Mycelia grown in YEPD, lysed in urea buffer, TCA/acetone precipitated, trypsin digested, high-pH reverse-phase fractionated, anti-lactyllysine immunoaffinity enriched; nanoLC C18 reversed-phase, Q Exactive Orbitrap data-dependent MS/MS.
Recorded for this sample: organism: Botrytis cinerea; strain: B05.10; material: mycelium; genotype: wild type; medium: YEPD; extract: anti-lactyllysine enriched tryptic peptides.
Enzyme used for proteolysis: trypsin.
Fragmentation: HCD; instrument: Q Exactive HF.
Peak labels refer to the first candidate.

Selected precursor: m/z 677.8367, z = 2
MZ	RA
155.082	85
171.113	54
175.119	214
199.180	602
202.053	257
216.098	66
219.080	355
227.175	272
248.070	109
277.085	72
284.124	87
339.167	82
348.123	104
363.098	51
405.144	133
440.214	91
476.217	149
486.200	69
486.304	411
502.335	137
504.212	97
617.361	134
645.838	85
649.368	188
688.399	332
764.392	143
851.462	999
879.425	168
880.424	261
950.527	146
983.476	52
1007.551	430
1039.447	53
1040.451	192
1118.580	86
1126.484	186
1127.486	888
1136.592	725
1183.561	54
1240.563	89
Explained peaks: 175.119 [y1] | 502.335 [y3] | 617.361 [y4] | 688.399 [y5] | 851.462 [y6] | 950.527 [y7] | 1007.551 [y8] | 1136.592 [y9] | 219.080 [b2] | 348.123 [b3] | 405.144 [b4] | 504.212 [b5] | 1118.580 [y9-18] | 155.082 [b2-64] | 284.124 [b3-64] | 440.214 [b5-64] | 486.200 [b5-18] | 476.217 [a5] | 645.838 [p-64^2+] | 277.085 [int. M[+15.9949]E]
Interpretation: AM[+15.9949]EGVYADK[+86.0368]IR
Chance of being right: 0.90
Alternative assignments: n/a
Elemental formula: C58H95N15O20S
Theoretical neutral mass: 1353.6599 Da
Precursor mass error: -0.7 ppm
Share of listed intensity explained: 52%
Bond coverage: 8 of 10
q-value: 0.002
Order not fixed by the main ion series: A1-M2, K9-I10